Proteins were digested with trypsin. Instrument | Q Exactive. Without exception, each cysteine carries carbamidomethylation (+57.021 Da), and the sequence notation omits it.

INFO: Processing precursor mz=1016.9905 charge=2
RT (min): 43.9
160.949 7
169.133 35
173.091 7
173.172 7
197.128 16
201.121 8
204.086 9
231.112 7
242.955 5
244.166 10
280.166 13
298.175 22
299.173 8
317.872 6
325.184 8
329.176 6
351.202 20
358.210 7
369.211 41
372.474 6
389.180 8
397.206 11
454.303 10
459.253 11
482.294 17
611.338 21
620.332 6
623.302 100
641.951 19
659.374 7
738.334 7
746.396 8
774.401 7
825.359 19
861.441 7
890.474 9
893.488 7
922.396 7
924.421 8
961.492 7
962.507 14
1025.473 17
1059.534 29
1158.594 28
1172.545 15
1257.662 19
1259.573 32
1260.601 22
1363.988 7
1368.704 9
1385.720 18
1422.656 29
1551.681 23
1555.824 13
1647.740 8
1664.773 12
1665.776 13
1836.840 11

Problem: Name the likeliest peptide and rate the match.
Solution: PVTALEYSFTVSDPESYK 0.99

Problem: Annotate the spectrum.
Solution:
  397.206 y(3)
  623.302 y(5)
  738.334 y(6)
  825.359 y(7)
  924.421 y(8)
  1025.473 y(9)
  1172.545 y(10)
  1259.573 y(11)
  1551.681 y(13)
  1664.773 y(14)
  1836.840 y(16)
  197.128 b(2)
  298.175 b(3)
  369.211 b(4)
  482.294 b(5)
  611.338 b(6)
  774.401 b(7)
  1647.740 y(14)-NH3
  280.166 b(3)-H2O
  351.202 b(4)-H2O
  169.133 a(2)
  454.303 a(5)
  173.091 TA internal
  201.121 VT internal
  1665.776 y(14) isotope

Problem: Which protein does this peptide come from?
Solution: Sodium/potassium-transporting ATPase subunit beta-3 (ATP1B3, A0A8P0SCZ5), residues 383 to 400 (shared; other genes: 3).

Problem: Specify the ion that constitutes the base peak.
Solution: m/z 623.302 is due to y(5), that is, the last 5 residues (PESYK), charge 1+.

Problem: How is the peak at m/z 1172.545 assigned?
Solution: m/z: 1172.545 | Ion: y(10) | Description: the last 10 residues (FTVSDPESYK), charge 1+